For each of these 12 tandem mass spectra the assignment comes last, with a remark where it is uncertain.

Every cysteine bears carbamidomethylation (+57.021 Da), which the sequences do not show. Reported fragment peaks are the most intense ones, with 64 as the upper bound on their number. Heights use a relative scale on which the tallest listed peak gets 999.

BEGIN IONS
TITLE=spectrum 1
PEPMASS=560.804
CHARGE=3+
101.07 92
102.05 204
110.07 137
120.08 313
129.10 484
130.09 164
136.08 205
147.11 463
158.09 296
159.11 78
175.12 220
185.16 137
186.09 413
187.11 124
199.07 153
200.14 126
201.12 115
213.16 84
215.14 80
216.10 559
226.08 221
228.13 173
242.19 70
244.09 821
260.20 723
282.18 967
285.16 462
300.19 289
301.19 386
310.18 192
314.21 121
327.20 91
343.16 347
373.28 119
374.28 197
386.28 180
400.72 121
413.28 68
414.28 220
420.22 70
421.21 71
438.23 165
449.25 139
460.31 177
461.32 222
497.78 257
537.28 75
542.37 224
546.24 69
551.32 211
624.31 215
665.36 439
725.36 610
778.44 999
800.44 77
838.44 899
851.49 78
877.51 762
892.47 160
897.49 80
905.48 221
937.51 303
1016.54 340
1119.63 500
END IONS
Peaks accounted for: -
Top candidate: no confident match

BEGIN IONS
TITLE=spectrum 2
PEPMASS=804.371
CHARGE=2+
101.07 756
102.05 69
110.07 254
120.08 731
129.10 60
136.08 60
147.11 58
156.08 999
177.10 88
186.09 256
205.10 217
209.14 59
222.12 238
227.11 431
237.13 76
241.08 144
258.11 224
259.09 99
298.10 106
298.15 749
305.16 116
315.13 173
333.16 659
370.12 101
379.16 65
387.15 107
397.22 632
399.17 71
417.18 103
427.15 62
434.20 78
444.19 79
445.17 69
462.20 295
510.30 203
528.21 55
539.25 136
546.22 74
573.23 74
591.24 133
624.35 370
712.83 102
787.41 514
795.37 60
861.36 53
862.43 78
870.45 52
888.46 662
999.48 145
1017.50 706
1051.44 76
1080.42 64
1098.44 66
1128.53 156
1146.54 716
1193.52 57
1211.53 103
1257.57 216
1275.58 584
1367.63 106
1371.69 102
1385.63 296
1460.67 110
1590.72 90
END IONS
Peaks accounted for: -
Top candidate: no reliable match

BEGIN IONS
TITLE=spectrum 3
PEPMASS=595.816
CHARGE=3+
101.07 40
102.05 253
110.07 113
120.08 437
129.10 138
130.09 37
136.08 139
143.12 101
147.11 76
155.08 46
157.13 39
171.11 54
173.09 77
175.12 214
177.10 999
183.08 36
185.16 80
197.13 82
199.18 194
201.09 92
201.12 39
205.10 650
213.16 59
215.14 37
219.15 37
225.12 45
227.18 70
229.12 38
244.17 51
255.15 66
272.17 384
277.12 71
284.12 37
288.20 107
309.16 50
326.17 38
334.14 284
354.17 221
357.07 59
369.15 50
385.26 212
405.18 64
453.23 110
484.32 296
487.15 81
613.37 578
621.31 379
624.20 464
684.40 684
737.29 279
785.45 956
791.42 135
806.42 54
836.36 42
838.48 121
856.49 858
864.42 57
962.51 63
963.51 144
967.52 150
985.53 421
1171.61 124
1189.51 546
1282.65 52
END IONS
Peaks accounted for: -
Top candidate: unknown

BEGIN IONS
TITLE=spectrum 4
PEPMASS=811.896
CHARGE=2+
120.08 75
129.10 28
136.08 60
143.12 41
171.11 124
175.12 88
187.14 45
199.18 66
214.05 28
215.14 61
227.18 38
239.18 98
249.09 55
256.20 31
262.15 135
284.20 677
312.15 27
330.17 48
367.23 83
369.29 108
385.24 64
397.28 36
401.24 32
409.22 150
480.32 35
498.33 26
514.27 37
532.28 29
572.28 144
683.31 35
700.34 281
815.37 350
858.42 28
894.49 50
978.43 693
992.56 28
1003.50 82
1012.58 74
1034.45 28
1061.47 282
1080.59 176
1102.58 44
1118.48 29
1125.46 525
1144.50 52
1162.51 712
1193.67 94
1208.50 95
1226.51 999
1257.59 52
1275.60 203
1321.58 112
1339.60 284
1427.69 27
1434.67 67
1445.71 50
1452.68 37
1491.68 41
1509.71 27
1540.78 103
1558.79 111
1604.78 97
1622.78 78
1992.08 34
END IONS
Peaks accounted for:
175.12	y1 +R
532.28	y4 +DLE
1003.50	y8
1102.58	y9 +V
514.27	y4-H2O
1622.78	parent
136.08	Y immonium
Top candidate: YNGWVTELQDLER
Assignment confidence: 30%

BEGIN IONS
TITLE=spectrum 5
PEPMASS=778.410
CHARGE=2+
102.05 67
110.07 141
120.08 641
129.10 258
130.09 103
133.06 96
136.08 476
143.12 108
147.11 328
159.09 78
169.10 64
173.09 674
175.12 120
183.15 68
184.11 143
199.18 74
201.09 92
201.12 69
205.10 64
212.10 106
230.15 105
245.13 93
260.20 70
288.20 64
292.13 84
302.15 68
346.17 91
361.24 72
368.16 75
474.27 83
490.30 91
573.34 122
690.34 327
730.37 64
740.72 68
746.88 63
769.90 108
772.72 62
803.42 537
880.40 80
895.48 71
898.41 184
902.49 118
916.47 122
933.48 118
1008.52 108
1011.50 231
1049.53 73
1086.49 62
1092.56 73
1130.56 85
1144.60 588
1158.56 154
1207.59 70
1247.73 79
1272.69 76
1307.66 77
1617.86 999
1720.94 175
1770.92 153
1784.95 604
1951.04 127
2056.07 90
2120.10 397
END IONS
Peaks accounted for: -
Top candidate: no confident match

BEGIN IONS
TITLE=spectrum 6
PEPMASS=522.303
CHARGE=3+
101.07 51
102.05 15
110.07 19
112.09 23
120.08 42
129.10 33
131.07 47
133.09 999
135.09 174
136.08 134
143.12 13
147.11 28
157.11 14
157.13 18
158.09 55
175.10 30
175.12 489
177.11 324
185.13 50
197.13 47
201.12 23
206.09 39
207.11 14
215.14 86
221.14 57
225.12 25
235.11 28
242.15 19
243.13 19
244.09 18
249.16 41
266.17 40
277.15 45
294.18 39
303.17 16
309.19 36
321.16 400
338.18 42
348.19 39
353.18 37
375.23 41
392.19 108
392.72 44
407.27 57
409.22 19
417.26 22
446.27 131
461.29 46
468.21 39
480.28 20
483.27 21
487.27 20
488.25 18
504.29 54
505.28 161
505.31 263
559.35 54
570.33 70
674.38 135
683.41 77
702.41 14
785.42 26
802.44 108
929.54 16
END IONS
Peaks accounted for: -
Top candidate: no confident match

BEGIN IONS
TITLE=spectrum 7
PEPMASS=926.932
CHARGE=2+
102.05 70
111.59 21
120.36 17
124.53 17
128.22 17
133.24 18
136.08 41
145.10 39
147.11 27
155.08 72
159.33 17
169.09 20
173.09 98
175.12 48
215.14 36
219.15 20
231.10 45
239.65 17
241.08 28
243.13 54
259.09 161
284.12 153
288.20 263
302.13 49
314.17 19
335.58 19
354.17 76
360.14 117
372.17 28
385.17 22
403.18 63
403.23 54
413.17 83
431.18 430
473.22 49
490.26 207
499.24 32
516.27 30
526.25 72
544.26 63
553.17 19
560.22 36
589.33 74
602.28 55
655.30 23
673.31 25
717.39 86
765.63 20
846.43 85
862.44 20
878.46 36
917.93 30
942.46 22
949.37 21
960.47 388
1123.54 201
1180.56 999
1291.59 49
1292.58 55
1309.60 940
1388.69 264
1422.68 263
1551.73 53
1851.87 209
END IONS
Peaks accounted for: -
Top candidate: no peptide assigned

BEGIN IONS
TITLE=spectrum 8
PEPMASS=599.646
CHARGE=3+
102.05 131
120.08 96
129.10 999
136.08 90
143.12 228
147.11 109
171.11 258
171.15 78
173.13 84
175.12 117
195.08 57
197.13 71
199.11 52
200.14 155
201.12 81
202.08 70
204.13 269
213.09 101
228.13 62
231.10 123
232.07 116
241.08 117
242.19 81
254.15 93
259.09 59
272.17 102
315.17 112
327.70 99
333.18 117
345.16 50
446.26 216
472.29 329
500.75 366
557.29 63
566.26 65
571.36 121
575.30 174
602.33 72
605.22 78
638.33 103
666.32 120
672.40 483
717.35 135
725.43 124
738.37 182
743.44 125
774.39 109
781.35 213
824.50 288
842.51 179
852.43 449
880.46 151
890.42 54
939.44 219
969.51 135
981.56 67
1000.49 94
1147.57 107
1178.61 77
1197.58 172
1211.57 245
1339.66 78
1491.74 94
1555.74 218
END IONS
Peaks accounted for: -
Top candidate: unknown

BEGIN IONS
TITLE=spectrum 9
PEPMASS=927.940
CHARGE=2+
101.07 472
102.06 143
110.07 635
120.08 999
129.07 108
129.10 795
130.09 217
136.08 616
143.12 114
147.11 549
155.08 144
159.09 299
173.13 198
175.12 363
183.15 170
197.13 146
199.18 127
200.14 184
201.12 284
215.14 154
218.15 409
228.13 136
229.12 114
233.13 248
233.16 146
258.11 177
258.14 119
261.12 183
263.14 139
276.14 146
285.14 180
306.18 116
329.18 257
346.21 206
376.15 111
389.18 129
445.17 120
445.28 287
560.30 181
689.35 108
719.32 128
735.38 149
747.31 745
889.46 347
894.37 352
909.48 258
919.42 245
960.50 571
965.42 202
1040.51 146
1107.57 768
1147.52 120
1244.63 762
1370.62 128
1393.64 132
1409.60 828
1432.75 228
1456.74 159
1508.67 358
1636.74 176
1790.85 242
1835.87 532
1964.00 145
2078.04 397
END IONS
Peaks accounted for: -
Top candidate: not identified

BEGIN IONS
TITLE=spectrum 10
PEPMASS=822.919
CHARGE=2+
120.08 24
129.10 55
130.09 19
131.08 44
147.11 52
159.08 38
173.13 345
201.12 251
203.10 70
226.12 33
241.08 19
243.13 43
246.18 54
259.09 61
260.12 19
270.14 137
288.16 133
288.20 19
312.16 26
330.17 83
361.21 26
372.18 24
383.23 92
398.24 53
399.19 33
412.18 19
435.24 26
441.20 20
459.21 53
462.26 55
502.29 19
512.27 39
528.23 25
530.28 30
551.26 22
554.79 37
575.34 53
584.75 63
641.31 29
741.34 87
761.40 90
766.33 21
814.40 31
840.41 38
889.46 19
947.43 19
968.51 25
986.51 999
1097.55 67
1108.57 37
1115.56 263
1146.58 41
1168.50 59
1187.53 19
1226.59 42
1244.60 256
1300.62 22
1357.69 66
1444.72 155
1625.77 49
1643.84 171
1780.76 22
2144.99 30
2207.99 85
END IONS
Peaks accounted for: -
Top candidate: no confident match

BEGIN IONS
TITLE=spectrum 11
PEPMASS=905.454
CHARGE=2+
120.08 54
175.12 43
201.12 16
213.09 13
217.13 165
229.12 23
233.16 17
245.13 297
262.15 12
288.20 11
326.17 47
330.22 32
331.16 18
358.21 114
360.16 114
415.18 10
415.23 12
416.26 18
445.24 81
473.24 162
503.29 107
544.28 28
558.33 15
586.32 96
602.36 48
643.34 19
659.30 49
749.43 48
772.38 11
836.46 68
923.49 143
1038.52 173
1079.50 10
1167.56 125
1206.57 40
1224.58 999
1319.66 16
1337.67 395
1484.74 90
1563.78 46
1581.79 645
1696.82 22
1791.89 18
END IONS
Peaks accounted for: -
Top candidate: unknown

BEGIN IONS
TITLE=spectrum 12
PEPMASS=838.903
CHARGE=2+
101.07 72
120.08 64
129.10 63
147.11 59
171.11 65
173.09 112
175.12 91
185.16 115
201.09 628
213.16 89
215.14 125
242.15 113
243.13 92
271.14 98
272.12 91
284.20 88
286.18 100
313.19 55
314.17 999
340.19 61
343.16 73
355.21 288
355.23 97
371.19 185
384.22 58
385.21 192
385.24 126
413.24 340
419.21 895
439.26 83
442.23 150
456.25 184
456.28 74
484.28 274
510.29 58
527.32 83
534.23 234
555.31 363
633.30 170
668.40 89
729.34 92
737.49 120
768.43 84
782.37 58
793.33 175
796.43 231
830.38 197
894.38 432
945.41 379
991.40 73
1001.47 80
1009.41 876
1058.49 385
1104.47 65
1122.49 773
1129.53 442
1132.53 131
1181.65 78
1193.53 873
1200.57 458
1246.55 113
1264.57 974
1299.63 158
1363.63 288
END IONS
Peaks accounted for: -
Top candidate: no confident match

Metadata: The specimen is from Nicotiana benthamiana. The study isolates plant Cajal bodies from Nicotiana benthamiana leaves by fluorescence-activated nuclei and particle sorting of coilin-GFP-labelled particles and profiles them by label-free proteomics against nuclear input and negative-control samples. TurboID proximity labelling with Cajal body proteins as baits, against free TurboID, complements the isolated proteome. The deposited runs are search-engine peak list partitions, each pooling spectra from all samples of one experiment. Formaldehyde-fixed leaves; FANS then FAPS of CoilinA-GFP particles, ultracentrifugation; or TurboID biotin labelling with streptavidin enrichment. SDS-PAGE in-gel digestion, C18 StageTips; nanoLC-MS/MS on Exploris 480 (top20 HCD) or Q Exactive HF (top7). Protein digestion was performed with trypsin. Fragments with a clear isotope pattern were recalculated as singly charged ions.